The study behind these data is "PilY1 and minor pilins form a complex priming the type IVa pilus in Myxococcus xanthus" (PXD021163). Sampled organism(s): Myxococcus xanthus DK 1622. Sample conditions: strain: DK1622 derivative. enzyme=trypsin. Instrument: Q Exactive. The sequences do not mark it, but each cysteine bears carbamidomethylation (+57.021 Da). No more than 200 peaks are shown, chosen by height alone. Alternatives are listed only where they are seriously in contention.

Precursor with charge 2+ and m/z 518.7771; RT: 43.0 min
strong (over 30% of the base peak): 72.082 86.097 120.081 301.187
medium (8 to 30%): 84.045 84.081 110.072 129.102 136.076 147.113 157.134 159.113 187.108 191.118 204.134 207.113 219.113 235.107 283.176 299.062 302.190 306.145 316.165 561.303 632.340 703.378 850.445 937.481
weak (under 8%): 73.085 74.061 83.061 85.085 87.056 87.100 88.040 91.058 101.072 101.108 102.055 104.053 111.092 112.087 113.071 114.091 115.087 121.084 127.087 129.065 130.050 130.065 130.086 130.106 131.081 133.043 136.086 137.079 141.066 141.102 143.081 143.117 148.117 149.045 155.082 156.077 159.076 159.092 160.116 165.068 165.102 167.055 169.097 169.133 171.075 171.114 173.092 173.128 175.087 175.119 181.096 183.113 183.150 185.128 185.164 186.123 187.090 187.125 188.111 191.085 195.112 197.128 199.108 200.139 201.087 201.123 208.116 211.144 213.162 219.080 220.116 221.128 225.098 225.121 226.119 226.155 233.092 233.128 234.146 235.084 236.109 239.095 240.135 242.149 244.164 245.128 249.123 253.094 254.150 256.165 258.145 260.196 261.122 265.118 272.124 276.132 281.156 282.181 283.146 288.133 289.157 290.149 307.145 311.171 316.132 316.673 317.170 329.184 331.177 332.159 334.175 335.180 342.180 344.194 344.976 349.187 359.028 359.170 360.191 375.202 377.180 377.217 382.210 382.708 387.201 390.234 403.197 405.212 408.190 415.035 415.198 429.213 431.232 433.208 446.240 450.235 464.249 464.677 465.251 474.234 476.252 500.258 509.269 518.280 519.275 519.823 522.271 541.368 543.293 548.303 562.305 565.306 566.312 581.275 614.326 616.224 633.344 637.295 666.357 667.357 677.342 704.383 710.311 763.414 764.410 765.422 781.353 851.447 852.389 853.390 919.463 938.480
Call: VSFAAPYPGK (0.99)
Formula: C50H73N11O13
Theoretical neutral mass: 1035.5389 Da
From protein: TIGR00266 family protein (MXAN_0412, Q1DF90)
Precursor neutral mass: 1035.540 Da
Stretches of unproven order: none
Ions assigned: 72.082: V immonium; 73.085: V immonium isotope; 84.081: K-NH3 immonium; 85.085: K-NH3 immonium isotope; 101.108: K immonium; 115.087: int AA-CO; 120.081: F immonium; 121.084: F immonium isotope; 127.087: int PG-CO; 129.102: y1-H2O; 130.086: y1-NH3; 136.076: Y immonium; 137.079: Y immonium isotope; 143.081: int AA; 147.113: y1; 148.117: y1 isotope; 155.082: int PG; 159.113: a2; 160.116: a2 isotope; 169.097: b2-H2O; 186.123: y2-H2O; 187.108: b2; 187.125: y2-H2O isotope; 188.111: b2 isotope; 191.118: int FA-CO; 204.134: y2; 207.113: int SF-CO; 208.116: int SF-CO isotope; 219.113: int FA; 220.116: int FA isotope; 233.128: int PY-CO; 235.107: int SF; 236.109: int SF isotope; 240.135: int AAP; 261.122: int PY; 281.156: y5²⁺; 283.176: y3-H2O; 288.133: int SFA-H2O; 290.149: int FAA; 301.187: y3; 302.190: y3 isotope; 306.145: int SFA; 307.145: int SFA isotope; 316.165: b3-H2O; 316.673: y6²⁺; 317.170: b3-H2O isotope; 332.159: int APY; 334.175: b3; 335.180: b3 isotope; 377.180: int SFAA; 377.217: a4; 387.201: b4-H2O; 403.197: int AAPY; 405.212: b4; 415.198: int PYPG; 429.213: int APYP; 446.240: y4-H2O; 464.249: y4; 465.251: y4 isotope; 476.252: b5; 561.303: y5; 562.305: y5 isotope; 632.340: y6; 633.344: y6 isotope; 703.378: y7; 704.383: y7 isotope; 850.445: y8; 851.447: y8 isotope; 919.463: y9-H2O; 937.481: y9; 938.480: y9 isotope